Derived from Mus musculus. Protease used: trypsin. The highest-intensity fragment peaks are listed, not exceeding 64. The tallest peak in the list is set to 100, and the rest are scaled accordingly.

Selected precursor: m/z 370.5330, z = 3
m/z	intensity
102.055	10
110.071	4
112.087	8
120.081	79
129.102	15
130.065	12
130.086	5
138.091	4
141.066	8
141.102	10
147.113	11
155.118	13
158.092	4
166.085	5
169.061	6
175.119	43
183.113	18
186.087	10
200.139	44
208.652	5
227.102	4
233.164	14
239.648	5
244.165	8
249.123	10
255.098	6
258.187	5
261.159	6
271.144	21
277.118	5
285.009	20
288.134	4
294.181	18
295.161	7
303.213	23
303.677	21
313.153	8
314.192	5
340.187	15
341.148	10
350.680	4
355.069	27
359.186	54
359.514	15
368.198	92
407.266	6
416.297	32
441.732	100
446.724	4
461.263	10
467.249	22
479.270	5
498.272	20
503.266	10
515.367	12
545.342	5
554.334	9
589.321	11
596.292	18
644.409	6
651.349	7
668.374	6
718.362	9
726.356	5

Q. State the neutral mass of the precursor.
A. Result 1108.577 Da; calc: (m/z − 1.00728) × 3.

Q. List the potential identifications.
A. NLFEQFRR, 99%

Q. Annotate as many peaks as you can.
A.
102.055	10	imm. E
110.071	4	?
112.087	8	imm. R-NH3
120.081	79	imm. F
129.102	15	?
130.065	12	?
130.086	5	?
138.091	4	?
141.066	8	?
141.102	10	?
147.113	11	?
155.118	13	?
158.092	4	y1-NH3
166.085	5	?
169.061	6	?
175.119	43	y1
183.113	18	?
186.087	10	?
200.139	44	a2
208.652	5	?
227.102	4	?
233.164	14	int. LF-CO
239.648	5	y3^2+
244.165	8	?
249.123	10	int. FE-CO
255.098	6	?
258.187	5	?
261.159	6	int. LF
271.144	21	?
277.118	5	int. FE
285.009	20	?
288.134	4	?
294.181	18	?
295.161	7	y4-NH3^2+
303.213	23	?
303.677	21	y4^2+
313.153	8	?
314.192	5	y2-NH3
340.187	15	?
341.148	10	?
350.680	4	?
355.069	27	?
359.186	54	?
359.514	15	?
368.198	92	y5^2+
407.266	6	?
416.297	32	?
441.732	100	y6^2+
446.724	4	?
461.263	10	y3-NH3
467.249	22	?
479.270	5	?
498.272	20	y7^2+
503.266	10	?
515.367	12	?
545.342	5	?
554.334	9	?
589.321	11	y4-NH3
596.292	18	?
644.409	6	?
651.349	7	?
668.374	6	?
718.362	9	y5-NH3
726.356	5	?